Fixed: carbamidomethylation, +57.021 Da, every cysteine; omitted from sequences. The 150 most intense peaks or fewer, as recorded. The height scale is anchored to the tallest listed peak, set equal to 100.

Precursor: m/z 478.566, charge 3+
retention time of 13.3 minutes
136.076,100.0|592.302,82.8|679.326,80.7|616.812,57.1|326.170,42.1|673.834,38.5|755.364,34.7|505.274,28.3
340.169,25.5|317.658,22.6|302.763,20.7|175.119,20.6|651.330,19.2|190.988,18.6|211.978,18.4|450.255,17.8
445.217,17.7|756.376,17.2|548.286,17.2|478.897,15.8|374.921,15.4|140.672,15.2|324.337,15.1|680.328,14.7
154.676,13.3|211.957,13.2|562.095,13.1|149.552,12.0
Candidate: SNSRPHYSQTTR [99%]
Elemental formula: C58H92N22O21; Theoretical neutral mass: 1432.6807 Da; Matched intensity: 64%; Cleavages seen: 7 of 11; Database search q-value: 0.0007; Protein: Glutamate receptor-interacting protein 1 (Grip1, P97879); Species: Rattus norvegicus; Observed mass: 1432.676 Da; Order not shown by the fragments: S3-R4, P5-H6, Q9-T11
Peaks accounted for: 136.076 -> immonium Y, 175.119 -> y1, 340.169 -> b6++, 445.217 -> b4, 505.274 -> y4, 592.302 -> y5, 616.812 -> y10++, 651.330 -> a6, 673.834 -> y11++, 679.326 -> b6, 680.328 -> b6 isotope, 755.364 -> y6

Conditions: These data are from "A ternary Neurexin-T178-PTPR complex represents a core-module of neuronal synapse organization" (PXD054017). Species listed for the study: Mus musculus and Rattus norvegicus. Protease: trypsin.